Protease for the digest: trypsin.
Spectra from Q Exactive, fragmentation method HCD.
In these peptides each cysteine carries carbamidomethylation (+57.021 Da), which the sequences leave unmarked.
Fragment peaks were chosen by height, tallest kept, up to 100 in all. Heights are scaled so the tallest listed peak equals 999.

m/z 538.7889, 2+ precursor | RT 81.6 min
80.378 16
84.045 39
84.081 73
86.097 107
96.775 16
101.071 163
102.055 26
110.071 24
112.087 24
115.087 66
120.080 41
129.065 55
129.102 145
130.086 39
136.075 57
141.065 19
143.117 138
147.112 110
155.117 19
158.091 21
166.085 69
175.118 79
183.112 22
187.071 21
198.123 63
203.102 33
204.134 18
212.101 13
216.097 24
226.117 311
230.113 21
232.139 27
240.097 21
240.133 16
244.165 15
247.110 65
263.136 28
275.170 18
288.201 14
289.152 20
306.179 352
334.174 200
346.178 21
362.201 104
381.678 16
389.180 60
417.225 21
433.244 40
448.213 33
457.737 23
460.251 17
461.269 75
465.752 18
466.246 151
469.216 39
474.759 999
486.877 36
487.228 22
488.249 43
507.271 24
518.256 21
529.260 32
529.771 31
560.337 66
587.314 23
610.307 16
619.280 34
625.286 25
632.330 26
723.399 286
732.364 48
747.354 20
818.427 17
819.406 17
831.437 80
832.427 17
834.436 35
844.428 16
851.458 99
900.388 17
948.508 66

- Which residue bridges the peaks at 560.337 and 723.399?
  A difference of 163.062 is observed; it matches tyrosine (Y), residue mass 163.063.

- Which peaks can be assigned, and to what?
  84.045  Imm-Q-NH3
84.081  Imm-K-NH3
101.071  a2
129.065  b2
129.102  y1-H2O
130.086  y1-NH3
136.075  Imm-Y
147.112  y1
198.123  a3
216.097  internal SQ
226.117  b3
263.136  internal YV
275.170  y2
362.201  y3
389.180  internal PQY
417.225  y7-H2O²⁺
461.269  y4
465.752  y8-H2O²⁺
466.246  y8-NH3²⁺
474.759  y8²⁺
488.249  internal PQYV
560.337  y5
587.314  internal PQYVV
723.399  y6
834.436  y7-NH3
851.458  y7
948.508  y8

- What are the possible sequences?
  GAPQYVVSQK
How sure: 0.99
Close rivals: nothing close

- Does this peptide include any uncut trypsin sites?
  Missed cleavages: none.